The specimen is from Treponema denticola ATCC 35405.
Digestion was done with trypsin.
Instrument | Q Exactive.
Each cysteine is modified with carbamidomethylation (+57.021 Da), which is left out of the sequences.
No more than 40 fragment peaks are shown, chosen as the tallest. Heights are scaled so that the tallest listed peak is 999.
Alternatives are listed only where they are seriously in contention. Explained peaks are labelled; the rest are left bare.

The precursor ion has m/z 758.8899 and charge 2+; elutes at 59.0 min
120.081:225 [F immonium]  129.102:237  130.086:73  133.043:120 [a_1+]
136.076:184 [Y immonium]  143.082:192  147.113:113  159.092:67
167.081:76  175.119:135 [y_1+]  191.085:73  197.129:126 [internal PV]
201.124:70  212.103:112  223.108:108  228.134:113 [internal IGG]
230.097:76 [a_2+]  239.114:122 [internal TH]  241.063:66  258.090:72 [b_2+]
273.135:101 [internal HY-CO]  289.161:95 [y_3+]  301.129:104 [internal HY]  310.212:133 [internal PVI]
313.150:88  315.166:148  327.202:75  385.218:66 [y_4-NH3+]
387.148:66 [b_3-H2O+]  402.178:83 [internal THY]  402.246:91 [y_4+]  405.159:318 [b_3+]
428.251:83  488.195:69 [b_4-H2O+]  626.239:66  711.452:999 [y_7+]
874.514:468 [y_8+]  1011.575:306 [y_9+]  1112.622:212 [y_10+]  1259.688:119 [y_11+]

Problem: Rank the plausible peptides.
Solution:
#1 CPFTHYPVIIGGR - 99%

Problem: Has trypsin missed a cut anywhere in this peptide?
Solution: The peptide contains none.

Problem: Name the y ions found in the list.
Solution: y1, y3, y4, y7, y8, y9, y10 and y11.

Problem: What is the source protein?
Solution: Pyruvate ferredoxin/flavodoxin oxidoreductase family protein (TDE_0665, Q73PY0), residues 359 to 371.

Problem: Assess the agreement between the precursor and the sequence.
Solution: The computed m/z is 758.8901; the error is therefore -0.3 ppm.